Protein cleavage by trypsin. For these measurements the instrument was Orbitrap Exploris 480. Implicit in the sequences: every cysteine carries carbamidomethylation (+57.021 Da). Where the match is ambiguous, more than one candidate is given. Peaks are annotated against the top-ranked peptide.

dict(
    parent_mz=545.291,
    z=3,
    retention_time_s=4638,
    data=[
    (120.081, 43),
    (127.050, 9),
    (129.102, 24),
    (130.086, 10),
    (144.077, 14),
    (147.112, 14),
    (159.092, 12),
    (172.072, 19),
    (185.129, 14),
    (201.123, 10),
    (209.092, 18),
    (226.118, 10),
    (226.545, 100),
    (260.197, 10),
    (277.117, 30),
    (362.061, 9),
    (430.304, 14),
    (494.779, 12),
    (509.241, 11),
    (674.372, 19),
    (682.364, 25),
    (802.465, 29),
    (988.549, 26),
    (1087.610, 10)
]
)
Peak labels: 147.11: y1; 260.20: y2; 430.30: y4; 674.37: y6; 802.47: y7; 988.55: y8; 494.78: y8++; 1087.61: y9; 682.36: y11++; 172.07: b2; 129.10: y1-H2O; 130.09: y1-NH3; 144.08: a2; 277.12: internal FE; 120.08: immonium F; 159.09: immonium W
Ranked matches: {"NGVFEVWKEDGLLK": "99%"}
Bonds covered: 9 of 13; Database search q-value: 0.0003; Precursor neutral mass: 1632.851 Da